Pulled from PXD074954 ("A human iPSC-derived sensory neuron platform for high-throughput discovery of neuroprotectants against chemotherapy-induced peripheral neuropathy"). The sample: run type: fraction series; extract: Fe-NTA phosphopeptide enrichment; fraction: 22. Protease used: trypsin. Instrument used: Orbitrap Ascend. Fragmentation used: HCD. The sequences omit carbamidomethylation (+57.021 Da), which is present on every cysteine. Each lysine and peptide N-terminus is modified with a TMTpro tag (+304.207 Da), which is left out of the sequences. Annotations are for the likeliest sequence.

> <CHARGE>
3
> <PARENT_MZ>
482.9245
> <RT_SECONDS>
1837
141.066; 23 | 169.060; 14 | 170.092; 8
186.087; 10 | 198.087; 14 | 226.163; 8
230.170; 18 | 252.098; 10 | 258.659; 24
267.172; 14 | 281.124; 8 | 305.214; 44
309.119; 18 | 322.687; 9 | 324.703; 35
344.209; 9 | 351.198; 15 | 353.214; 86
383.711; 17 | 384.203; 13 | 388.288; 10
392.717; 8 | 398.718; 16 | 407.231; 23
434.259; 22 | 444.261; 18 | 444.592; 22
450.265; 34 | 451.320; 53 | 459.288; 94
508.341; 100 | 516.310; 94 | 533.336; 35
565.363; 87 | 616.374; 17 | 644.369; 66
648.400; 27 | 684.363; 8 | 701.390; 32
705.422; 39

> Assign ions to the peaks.
508.341 -> y_2 | 516.310 -> b_3 | 459.288 -> b_2 | 565.363 -> y_3 | 353.214 -> y_5-H3PO4^2 | 644.369 -> b_4 | 451.320 -> y_1 | 305.214 -> whole tag | 705.422 -> y_5-H3PO4 | 324.703 -> y_4-H3PO4^2 | 450.265 -> prec-H3PO4^3 | 701.390 -> b_5 | 648.400 -> y_4-H3PO4 | 616.374 -> a_4 | 186.087 -> int. GQ | 226.163 -> y_1^2 | 684.363 -> b_5-NH3

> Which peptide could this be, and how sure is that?
1. PGGQGT(+79.97)GGK (0.99)

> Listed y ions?
y1, y2 and y3.